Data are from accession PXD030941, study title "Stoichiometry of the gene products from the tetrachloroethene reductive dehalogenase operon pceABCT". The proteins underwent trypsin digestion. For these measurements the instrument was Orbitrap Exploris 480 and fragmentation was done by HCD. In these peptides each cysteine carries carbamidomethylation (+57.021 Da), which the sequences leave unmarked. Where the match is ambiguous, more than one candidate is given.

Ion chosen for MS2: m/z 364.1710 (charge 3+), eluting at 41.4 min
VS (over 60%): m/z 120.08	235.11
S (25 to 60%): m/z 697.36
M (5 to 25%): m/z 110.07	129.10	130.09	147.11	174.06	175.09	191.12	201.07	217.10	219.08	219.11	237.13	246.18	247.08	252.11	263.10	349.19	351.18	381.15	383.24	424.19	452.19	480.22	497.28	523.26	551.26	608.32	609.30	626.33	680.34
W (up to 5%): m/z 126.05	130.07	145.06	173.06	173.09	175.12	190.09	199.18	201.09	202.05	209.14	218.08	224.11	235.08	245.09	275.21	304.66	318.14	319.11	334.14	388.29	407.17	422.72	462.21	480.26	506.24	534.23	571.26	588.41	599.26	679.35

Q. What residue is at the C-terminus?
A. K, that is, lysine.

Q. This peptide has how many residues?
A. Its length is 9 residues.

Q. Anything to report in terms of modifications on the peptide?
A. No reportable modification.

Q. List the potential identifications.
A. MDFAENHVK
Posterior probability: 99%

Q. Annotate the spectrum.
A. 110.07 [imm H], 120.08 [imm F], 129.10 [y1-H2O], 130.09 [y1-NH3], 147.11 [y1], 173.09 [internal AE-CO], 191.12 [internal FA-CO], 201.09 [internal AE], 209.14 [internal HV-CO], 219.08 [a2], 219.11 [internal FA], 224.11 [internal NH-CO], 235.11 [internal DF-CO], 237.13 [internal HV], 246.18 [y2], 247.08 [b2], 252.11 [internal NH], 263.10 [internal DF], 304.66 [y5-H2O++], 334.14 [internal DFA], 349.19 [y6++], 351.18 [internal NHV], 381.15 [internal ENH], 383.24 [y3], 422.72 [y7++], 452.19 [internal AENH], 480.22 [internal ENHV], 480.26 [y4-NH3], 497.28 [y4], 608.32 [y5-H2O], 609.30 [y5-NH3], 626.33 [y5], 679.35 [y6-H2O], 680.34 [y6-NH3], 697.36 [y6]

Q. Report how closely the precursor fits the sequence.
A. Referenced to the computed m/z of 364.1711, the error is -0.1 ppm.

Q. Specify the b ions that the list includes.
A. b2.

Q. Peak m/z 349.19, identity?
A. m/z 349.19 is due to y6++, that is, the last 6 residues (AENHVK), charge 2+.